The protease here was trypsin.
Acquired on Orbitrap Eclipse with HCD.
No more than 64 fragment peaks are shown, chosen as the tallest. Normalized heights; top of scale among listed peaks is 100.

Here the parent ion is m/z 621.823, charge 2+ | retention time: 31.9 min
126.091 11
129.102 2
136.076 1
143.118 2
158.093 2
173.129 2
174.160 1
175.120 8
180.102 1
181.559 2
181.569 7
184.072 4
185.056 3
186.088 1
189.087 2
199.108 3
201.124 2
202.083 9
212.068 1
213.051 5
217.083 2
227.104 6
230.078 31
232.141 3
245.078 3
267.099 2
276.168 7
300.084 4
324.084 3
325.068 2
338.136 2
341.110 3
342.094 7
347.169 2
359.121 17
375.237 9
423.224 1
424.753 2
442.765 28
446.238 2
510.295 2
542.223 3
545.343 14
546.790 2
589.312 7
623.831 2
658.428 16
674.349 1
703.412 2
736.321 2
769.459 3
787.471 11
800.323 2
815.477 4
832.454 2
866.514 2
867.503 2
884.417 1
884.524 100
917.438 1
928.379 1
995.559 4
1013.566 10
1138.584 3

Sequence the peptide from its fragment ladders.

With a charge of 2+, the precursor at m/z 621.823 amounts to 1241.631 Da as a neutral molecule.

We read the y series from the C-terminus, starting from water plus a proton (19.018):
y1 175.120: +156.102 = R
y2 276.168: +101.048 = T
y3 375.237: +99.069 = V
y? 545.343: +170.106 = a gap that may be A + V, or G + L/I (this step gives no order)
y? 658.428: +113.085 = L/I
y? 787.471: +129.043 = E
y? 884.524: +97.053 = P
y? 1013.566: +129.042 = E
Last y ion to whole peptide (MH+): 229.07 = a gap that may be D + N (this step gives no order)

Start at 1.007 (a proton) and follow the b series from the N-terminus:
b2 230.078: +229.071 = a gap that may be D + N (this step gives no order)
b3 359.121: +129.043 = E

So far the sequence reads {229.071}EPEL{170.106}VTR, with masses in place of the unread parts. Read L as L or I.

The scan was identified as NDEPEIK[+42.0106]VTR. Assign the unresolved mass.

- ND: calculated 229.070, observed 229.071
- K[+42.0106]: calculated 170.106, observed 170.106
The peptide's calculated mass is 1241.625 Da.

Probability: 99%
Explained peaks:
884.524  y7
230.078  b2
442.765  y7++
359.121  b3
658.428  y5
545.343  y4
787.471  y6
126.091  immonium K(ac)-NH3
1013.566  y8
202.083  a2
375.237  y3
175.120  y1
276.168  y2
342.094  b3-NH3
227.104  internal EP
213.051  b2-NH3
995.559  y8-H2O
341.110  b3-H2O
245.078  internal DE
769.459  y6-H2O
199.108  internal EP-CO
510.295  internal PEIK[+42.0106]
217.083  internal DE-CO
173.129  internal VT-CO
866.514  y7-H2O
201.124  internal VT
158.093  y1-NH3
867.503  y7-NH3
143.118  immonium K(ac)
212.068  b2-H2O